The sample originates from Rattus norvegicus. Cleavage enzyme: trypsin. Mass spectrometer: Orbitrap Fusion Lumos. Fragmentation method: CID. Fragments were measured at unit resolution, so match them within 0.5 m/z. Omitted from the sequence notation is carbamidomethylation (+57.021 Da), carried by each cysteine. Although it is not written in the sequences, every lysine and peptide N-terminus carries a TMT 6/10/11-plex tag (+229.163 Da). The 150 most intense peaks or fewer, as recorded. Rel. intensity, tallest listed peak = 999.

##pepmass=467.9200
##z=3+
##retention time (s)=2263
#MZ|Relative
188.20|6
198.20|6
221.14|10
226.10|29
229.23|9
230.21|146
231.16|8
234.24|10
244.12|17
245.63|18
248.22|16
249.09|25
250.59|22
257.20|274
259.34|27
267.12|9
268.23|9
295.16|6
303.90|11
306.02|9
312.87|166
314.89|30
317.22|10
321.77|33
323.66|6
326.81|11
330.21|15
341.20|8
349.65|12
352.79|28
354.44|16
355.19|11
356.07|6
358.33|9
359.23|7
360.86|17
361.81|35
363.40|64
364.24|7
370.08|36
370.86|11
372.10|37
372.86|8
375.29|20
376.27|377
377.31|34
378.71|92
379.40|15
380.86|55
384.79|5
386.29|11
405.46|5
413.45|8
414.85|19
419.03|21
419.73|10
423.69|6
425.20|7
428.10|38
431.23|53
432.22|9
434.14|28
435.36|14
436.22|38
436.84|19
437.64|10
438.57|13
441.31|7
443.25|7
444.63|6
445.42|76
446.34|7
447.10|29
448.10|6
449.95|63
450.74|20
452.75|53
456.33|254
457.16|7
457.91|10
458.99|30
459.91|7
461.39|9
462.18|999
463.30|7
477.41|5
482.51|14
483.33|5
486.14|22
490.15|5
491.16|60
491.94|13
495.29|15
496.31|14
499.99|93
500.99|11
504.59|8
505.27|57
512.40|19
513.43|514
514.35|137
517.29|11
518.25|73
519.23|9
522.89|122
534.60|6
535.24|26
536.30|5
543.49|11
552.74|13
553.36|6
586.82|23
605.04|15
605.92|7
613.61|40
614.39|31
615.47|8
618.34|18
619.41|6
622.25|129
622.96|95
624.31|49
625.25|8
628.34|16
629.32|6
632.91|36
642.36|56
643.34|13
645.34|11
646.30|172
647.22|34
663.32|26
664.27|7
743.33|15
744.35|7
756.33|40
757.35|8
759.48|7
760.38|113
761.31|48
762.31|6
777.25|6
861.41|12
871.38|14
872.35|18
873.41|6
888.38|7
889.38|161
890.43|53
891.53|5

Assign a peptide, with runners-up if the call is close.
SNSQNEHK
P(correct): 99%

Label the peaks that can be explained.
376.27 [y1], 513.43 [y2], 257.20 [y2^2+], 642.36 [y3], 756.33 [y4], 378.71 [y4^2+], 431.23 [b2], 518.25 [b3], 646.30 [b4], 760.38 [b5], 889.38 [b6], 624.31 [y3-18], 462.18 [p-18^3+], 377.31 [y1 M+1], 432.22 [b2 M+1], 514.35 [y2 M+1], 519.23 [b3 M+1], 625.25 [y3-18 M+1], 643.34 [y3 M+1], 647.22 [b4 M+1], 757.35 [y4 M+1], 761.31 [b5 M+1], 890.43 [b6 M+1]

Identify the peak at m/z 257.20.
m/z 257.20 is identified as y2^2+, representing the last 2 residues (HK), charge 2+.